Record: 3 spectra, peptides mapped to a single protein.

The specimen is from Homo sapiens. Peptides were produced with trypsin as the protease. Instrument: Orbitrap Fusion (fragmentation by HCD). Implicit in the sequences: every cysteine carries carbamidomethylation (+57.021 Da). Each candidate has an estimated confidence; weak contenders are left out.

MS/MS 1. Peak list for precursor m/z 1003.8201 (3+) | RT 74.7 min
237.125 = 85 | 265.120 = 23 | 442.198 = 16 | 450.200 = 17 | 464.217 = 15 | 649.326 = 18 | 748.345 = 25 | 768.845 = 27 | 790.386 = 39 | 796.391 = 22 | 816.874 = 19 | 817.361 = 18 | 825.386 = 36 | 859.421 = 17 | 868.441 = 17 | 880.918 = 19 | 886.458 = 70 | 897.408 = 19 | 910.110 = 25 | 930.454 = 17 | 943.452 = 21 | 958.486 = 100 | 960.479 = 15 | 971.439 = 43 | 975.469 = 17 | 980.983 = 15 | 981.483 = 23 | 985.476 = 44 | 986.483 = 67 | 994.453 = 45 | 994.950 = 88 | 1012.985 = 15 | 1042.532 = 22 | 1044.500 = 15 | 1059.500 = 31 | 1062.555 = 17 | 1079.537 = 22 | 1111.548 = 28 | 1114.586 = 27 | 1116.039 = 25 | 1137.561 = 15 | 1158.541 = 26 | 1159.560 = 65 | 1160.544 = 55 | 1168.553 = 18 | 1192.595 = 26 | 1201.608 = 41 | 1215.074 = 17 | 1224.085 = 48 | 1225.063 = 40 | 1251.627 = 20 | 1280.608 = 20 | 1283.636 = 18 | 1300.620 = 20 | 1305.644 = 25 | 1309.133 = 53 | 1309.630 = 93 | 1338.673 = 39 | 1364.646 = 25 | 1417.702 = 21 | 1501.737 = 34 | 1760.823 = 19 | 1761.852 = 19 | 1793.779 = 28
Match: TYQGLESLEEVCVYHSGVPIFHEGMK
Certainty: almost certain, 99%
Other contenders: n/a
Ion assignments: a2 = 237.125, b2 = 265.120, b4 = 450.200, y4 = 464.217, y6 = 748.345, y15++ = 880.918, y16++ = 930.454, y8 = 958.486, y18++ = 1059.500, y10 = 1114.586, y19++ = 1116.039, y20++ = 1159.560, y11 = 1201.608, y21-H2O++ = 1215.074, y21++ = 1224.085, y22++ = 1280.608, y23-NH3++ = 1300.620, y23++ = 1309.133, y23++ iso1 = 1309.630, y12 = 1338.673, y24-NH3++ = 1364.646, y13 = 1501.737, y15 = 1760.823

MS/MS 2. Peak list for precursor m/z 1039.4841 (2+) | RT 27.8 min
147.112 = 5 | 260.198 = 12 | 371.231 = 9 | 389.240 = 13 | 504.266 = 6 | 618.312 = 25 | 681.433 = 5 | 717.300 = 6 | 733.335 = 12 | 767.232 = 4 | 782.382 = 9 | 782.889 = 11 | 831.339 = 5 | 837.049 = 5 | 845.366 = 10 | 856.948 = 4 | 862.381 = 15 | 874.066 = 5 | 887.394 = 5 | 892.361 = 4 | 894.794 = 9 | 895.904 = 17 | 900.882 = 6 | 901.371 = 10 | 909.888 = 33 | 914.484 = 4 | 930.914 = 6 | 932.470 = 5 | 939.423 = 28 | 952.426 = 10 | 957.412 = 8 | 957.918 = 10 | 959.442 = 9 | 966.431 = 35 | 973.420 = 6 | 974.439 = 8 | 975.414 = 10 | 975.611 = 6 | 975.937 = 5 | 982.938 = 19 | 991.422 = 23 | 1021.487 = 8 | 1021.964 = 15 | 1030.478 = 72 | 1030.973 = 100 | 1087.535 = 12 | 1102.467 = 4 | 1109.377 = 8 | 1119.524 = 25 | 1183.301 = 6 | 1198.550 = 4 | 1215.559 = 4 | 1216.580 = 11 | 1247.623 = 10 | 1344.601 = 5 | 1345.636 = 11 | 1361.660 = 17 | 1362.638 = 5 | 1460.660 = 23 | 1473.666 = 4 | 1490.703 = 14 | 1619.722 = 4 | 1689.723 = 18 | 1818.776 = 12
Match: LSSGNEENKKEEDNDEIK
Certainty: almost certain, 99%
Other contenders: n/a
Ion assignments: y1 = 147.112, y2 = 260.198, y3-H2O = 371.231, y3 = 389.240, y4 = 504.266, y5 = 618.312, b7 = 717.300, y6 = 733.335, b8 = 831.339, b15++ = 845.366, y7 = 862.381, y15-NH3++ = 887.394, y15++ = 895.904, b16-H2O++ = 900.882, b16-NH3++ = 901.371, b16++ = 909.888, y16-NH3++ = 930.914, y16++ = 939.423, b17-H2O++ = 957.412, b17-NH3++ = 957.918, b9 = 959.442, b17++ = 966.431, y8-H2O = 973.420, y17-NH3++ = 974.439, y17++ = 982.938, y8 = 991.422, parent-H2O++ = 1030.478, parent-NH3++ = 1030.973, b10 = 1087.535, y9 = 1119.524, b11 = 1216.580, y10 = 1247.623, b12 = 1345.636, y11 = 1361.660, b13 = 1460.660, y12-NH3 = 1473.666, y12 = 1490.703, y13 = 1619.722, b15 = 1689.723, b16 = 1818.776

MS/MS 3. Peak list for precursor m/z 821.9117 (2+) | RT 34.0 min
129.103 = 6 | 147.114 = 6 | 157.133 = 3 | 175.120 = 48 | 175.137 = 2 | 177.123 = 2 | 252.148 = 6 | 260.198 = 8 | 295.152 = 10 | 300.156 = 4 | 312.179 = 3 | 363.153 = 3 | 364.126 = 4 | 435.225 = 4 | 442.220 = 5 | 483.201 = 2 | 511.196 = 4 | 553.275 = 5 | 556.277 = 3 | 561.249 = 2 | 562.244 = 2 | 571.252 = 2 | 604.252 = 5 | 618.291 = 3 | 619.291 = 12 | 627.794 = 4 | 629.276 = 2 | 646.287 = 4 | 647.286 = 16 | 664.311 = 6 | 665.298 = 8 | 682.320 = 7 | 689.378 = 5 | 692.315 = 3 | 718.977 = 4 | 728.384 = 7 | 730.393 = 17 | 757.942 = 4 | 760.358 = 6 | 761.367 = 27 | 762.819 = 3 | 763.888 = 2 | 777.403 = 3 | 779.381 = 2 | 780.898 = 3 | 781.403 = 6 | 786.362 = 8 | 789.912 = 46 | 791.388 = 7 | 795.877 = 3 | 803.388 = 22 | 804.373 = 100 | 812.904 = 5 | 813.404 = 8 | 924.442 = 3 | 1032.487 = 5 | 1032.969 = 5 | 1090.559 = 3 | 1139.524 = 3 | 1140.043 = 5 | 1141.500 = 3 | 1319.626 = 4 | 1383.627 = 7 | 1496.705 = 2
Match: RPSPDEPM[Oxidation]TNLELK
Certainty: almost certain, 99%
Other contenders: n/a
Ion assignments: y1-H2O = 129.103, y1 = 147.114, y2 = 260.198, b5 = 553.275, b10-H2O++ = 562.244, b10++ = 571.252, b11-NH3++ = 619.291, b11++ = 627.794, b6-H2O = 664.311, b6-NH3 = 665.298, b6 = 682.320, b12++ = 692.315, b7-H2O = 761.367, b7 = 779.381, parent-CH4SO++ = 789.912, parent-H2O++ = 812.904, parent-NH3++ = 813.404, y9 = 1090.559, b10 = 1141.500, b12-CH4SO = 1319.626, b12 = 1383.627, b13 = 1496.705

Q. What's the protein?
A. Cysteine and histidine-rich domain-containing protein 1 (CHORDC1, Q9UHD1).

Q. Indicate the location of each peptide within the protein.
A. RPSPDEPMTNLELK (108-121), LSSGNEENKKEEDNDEIK (135-152), TYQGLESLEEVCVYHSGVPIFHEGMK (165-190).

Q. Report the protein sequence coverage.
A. 58 of the 332 residues, or 17%.